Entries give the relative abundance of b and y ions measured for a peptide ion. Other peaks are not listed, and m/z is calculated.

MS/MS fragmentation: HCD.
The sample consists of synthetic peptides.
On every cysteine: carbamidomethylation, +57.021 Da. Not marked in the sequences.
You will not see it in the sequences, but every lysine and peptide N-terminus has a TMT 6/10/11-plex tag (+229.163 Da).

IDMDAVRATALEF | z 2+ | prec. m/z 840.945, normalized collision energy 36
(166.086 10%) y1;
(295.129 4%) y2;
(343.254 49%) b1;
(404.222 5%) y7++;
(458.281 100%) b2;
(515.781 25%) b7++;
(551.300 5%) b8++;
(589.322 11%) b3;
(601.824 10%) b9++;
(637.342 26%) b10++;
(693.884 29%) b11++;
(704.349 89%) b4;
(758.406 68%) b12++;
(775.386 60%) b5;
(807.436 8%) y7;
(874.454 31%) b6;
(906.504 7%) y8;
(977.541 70%) y9;
(1030.555 4%) b7;
(1092.568 9%) y10;
(1223.609 37%) y11;
(1338.636 30%) y12

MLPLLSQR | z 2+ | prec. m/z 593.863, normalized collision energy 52
(175.119 53%) y1;
(303.178 7%) y2;
(361.211 100%) b1;
(390.210 7%) y3;
(474.295 84%) b2;
(503.294 4%) y4;
(571.348 9%) b3;
(616.378 2%) y5;
(684.432 11%) b4;
(713.430 7%) y6;
(826.515 1%) y7

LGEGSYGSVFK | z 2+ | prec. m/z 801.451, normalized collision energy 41
(343.254 81%) b1;
(376.276 100%) y1;
(400.276 51%) b2;
(523.344 88%) y2;
(529.318 67%) b3;
(537.295 2%) y8++;
(586.340 41%) b4;
(622.413 22%) y3;
(673.372 57%) b5;
(709.445 18%) y4;
(766.466 31%) y5;
(836.435 22%) b6;
(893.457 35%) b7;
(929.529 12%) y6;
(980.489 50%) b8;
(1016.561 7%) y7;
(1073.583 11%) y8;
(1079.557 11%) b9;
(1202.625 3%) y9;
(1226.625 5%) b10;
(1259.647 8%) y10

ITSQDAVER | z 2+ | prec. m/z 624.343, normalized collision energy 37
(175.119 76%) y1;
(304.162 6%) y2;
(343.254 32%) b1;
(403.230 4%) y3;
(444.302 18%) b2;
(474.267 100%) y4;
(531.334 12%) b3;
(589.294 6%) y5;
(659.393 10%) b4;
(717.353 4%) y6;
(774.419 76%) b5;
(804.385 11%) y7;
(845.457 41%) b6;
(905.432 37%) y8;
(944.525 13%) b7;
(1073.568 15%) b8

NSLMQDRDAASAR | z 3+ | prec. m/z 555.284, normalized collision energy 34
(175.119 68%) y1;
(246.156 5%) y2;
(333.188 10%) y3;
(344.213 10%) b1;
(373.699 100%) y7++;
(404.225 14%) y4;
(431.245 24%) b2;
(475.262 45%) y5;
(495.242 3%) y9++;
(537.782 15%) b7++;
(544.329 47%) b3;
(560.762 5%) y10++;
(590.289 24%) y6;
(595.295 37%) b8++;
(617.304 6%) y11++;
(630.814 8%) b9++;
(660.820 11%) y12++;
(666.332 15%) b10++;
(675.370 18%) b4;
(709.848 29%) b11++;
(745.367 27%) b12++;
(803.428 4%) b5;
(918.455 13%) b6